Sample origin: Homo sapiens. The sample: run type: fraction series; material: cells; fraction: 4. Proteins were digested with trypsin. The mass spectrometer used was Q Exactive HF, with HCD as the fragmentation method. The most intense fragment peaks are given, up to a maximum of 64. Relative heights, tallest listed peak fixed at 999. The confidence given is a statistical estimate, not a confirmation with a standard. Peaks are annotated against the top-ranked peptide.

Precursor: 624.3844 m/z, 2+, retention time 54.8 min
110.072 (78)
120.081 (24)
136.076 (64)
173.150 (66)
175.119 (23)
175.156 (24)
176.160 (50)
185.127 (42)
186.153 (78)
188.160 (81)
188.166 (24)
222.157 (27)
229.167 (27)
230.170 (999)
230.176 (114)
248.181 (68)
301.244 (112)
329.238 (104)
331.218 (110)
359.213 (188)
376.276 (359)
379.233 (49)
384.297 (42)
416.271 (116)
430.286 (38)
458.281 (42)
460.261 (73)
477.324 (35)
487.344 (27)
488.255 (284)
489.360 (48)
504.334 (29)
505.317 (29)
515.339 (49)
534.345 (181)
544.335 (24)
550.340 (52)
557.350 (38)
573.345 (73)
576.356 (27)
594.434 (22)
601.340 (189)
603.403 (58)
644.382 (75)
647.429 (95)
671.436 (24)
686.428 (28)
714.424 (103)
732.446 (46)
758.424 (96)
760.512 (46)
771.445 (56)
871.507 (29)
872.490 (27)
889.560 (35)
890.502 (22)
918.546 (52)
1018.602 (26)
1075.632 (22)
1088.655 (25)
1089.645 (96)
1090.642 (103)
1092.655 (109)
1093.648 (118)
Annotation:
376.276,y1
477.324,y2
534.345,y3
647.429,y4
760.512,y5
889.560,y6
359.213,b1
488.255,b2
601.340,b3
714.424,b4
771.445,b5
872.490,b6
331.218,a1
460.261,a2
573.345,a3
686.428,a4
230.170,cleaved tag
Possible sequences: {"[TMT6plex]-EELLGTK[TMT6plex]": 0.99}
Mods: a TMT 6/10/11-plex tag on the N-terminus and a TMT 6/10/11-plex tag on K7
Precursor error: +0.3 ppm
Share of listed intensity explained: 53%
Backbone bonds with an ion: 6 of 6
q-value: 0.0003
Neutral mass: 1246.754 Da
Order not fixed by the main ion series: none